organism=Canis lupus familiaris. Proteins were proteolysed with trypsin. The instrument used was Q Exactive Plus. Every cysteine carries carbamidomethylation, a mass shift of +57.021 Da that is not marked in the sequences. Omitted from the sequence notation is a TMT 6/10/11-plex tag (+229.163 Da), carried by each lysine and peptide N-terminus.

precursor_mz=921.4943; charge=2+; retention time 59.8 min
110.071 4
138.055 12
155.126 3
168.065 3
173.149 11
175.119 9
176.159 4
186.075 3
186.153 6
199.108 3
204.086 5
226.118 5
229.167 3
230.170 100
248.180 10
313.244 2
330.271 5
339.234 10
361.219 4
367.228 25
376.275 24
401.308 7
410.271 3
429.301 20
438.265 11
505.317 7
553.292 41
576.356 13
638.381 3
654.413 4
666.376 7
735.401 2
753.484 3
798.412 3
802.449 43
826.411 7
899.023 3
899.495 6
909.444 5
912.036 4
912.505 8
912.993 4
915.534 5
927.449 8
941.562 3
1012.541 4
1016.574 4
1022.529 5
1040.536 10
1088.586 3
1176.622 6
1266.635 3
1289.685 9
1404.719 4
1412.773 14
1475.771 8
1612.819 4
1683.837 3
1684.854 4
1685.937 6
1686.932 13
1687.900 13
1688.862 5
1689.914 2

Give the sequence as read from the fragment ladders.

The neutral mass calculated from the precursor m/z 921.4943 and charge 2+ is 1840.974 Da.

y series from the C-terminal end, starting value H2O + H+ (19.018):
y1 376.275: +357.257 = K(+229.16)
y2 505.317: +129.042 = E
y3 576.356: +71.039 = A
y5 802.449: +226.093 = a mass that would fit E + P
y6 915.534: +113.085 = L/I
y7 1016.574: +101.040 = T
y8 1176.622: +160.048 = C(+57.02)
y10 1404.719: +228.097 = a mass that would fit D + L/I, or E + V, or M + P, or N + N
y11 1475.771: +71.052 = A
The last y ion falls 366.21 short of MH+, which corresponds to H with the terminal +229.16

Here is the b series, read from the N-terminus and starting from a proton (1.007):
b1 367.228: +366.221 = H with the terminal +229.16
b2 438.265: +71.037 = A
b3 553.292: +115.027 = D
b4 666.376: +113.084 = L/I
b5 826.411: +160.035 = C(+57.02)
b6 927.449: +101.038 = T
b7 1040.536: +113.087 = L/I
b9 1266.635: +226.099 = a mass that would fit E + P
From the last b ion to the whole peptide (MH+ - H2O): 557.34 = an open gap

Combined: HADLCTL<gap 226.099>AEK. These steps give only the mass of each gap. Leu and Ile weigh the same, so both are written L.

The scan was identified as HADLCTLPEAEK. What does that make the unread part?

The gap of 226.099 is PE, calculated 226.095.
Its calculated mass is 1840.976 Da, and the precursor gives 1840.974.

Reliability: 99%
Assignments: imm H = 110.071 | whole tag = 230.170 | a_1 = 339.234 | b_1 = 367.228 | y_1 = 376.275 | a_2 = 410.271 | b_2 = 438.265 | y_2 = 505.317 | b_3 = 553.292 | y_3 = 576.356 | a_4 = 638.381 | b_4 = 666.376 | a_5 = 798.412 | y_5 = 802.449 | b_5 = 826.411 | b_6-H2O = 909.444 | y_6 = 915.534 | b_6 = 927.449 | a_7 = 1012.541 | y_7 = 1016.574 | b_7-H2O = 1022.529 | b_7 = 1040.536 | y_8 = 1176.622 | b_9 = 1266.635 | y_9 = 1289.685 | y_10 = 1404.719 | y_11 = 1475.771